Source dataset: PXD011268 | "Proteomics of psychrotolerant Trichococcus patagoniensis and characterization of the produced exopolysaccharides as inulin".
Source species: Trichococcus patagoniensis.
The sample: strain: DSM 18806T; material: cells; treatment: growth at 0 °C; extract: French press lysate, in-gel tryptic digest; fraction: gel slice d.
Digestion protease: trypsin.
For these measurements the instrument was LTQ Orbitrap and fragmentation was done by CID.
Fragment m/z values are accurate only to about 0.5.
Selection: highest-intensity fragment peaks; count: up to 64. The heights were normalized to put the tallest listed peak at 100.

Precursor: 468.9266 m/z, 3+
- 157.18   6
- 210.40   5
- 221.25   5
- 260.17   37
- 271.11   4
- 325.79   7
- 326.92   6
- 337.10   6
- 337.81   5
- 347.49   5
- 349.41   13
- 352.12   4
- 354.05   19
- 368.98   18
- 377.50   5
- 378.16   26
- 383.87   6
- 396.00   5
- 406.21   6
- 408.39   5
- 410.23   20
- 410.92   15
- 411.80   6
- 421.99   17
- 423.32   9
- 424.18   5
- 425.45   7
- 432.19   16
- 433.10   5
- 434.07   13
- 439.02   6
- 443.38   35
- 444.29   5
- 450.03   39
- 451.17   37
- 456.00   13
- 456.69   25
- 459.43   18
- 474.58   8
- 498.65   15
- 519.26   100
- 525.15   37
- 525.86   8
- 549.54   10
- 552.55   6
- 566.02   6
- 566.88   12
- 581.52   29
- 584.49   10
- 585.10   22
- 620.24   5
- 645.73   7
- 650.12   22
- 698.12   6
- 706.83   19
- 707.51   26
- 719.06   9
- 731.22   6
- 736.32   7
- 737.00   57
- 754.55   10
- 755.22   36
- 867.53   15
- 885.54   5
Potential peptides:
#1 ELLTQLGMPFQK	high
Molecular formula: C64H105N15O18S
Monoisotopic mass: 1403.7483 Da
Precursor mass error: +6.9 ppm
Share of listed intensity explained: 46%
Bond coverage: 8 of 11
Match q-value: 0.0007
Protein: Large ribosomal subunit protein uL5 (rplE, A0A2T5IP92)
Species: Trichococcus patagoniensis
Observed mass: 1403.758 Da
Order not fixed by the main ion series: E1-L2, F10-K12
Peak annotations:
mz,ion
260.17,y4++
349.41,b6++
354.05,y6++
368.98,b7-H2O++
378.16,b7++
410.92,y7++
421.99,y3
439.02,b4-H2O
443.38,b8++
474.58,y8++
519.26,y4
525.15,y9++
581.52,y10++
585.10,b5
650.12,y5
698.12,b6
755.22,b7